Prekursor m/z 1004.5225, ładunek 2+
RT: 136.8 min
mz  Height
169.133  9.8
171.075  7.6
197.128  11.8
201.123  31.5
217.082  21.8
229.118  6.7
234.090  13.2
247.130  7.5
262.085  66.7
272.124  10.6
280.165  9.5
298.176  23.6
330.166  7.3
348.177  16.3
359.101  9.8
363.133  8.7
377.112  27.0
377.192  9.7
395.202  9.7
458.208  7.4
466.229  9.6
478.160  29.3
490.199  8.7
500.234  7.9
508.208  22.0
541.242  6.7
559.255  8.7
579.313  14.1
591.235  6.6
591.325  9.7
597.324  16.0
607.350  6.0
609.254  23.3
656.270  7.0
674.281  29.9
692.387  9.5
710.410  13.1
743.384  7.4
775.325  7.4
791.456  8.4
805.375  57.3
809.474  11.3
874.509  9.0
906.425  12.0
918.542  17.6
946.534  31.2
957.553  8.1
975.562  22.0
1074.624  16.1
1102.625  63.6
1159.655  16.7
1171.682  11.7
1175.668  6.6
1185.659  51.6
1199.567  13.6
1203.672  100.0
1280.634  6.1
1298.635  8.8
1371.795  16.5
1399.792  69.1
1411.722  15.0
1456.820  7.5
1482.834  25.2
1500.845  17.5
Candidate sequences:
#1 DLGPTLLVHGVTPVTC(+57.02)TDL, probability 0.99
Modifications: carbamidomethylation on C16
Theoretical neutral mass: 2007.0347 Da
Precursor mass error: -2.1 ppm
Cleavages seen: 11 of 18
Source protein: Solute carrier family 12 member 9 (SLC12A9, Q9BXP2)
Residues whose order the peaks leave open: D1-L2, G3-L6, G10-V11, P13-V14, D18-L19
Peak assignments:
- 247.13: y_2 +DL
- 348.18: y_3 +T
- 508.21: y_4 +C(+57.02)
- 609.25: y_5 +T
- 805.38: y_7 +PV
- 906.43: y_8 +T
- 1199.57: y_11 +HGV
- 1298.64: y_12 +V
- 1411.72: y_13 +L
- 229.12: b_2 +DL
- 597.32: b_6
- 710.41: b_7 +L
- 809.47: b_8 +V
- 946.53: b_9 +H
- 1102.63: b_11 +GV
- 1203.67: b_12 +T
- 1399.79: b_14 +PV
- 1500.85: b_15 +T
- 330.17: y_3-H2O
- 490.20: y_4-H2O
- 1280.63: y_12-H2O
- 466.23: b_5-H2O
- 579.31: b_6-H2O
- 1185.66: b_12-H2O
- 1482.83: b_15-H2O
- 201.12: a_2
- 918.54: a_9
- 1074.62: a_11
- 1371.80: a_14
- 169.13: internal PV-CO
- 197.13: internal PV
- 217.08: internal TD
- 234.09: internal TC(+57.02)-CO
- 262.09: internal TC(+57.02)
- 280.17: internal VTP-H2O
- 298.18: internal VTP
- 359.10: internal C(+57.02)TD-H2O
- 363.13: internal TC(+57.02)T
- 377.11: internal C(+57.02)TD
- 395.20: internal HGVT
- 458.21: internal PVTC(+57.02)
- 478.16: internal TC(+57.02)TD
- 559.26: internal PVTC(+57.02)T
- 674.28: internal PVTC(+57.02)TD

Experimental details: Sample origin: Homo sapiens. The sample: material: retinal pigment epithelium, organelle-enriched fraction; clinical group: no AMD (Minnesota Grading System stage 1). Enzyme: trypsin. Instrument used: Orbitrap Fusion Lumos.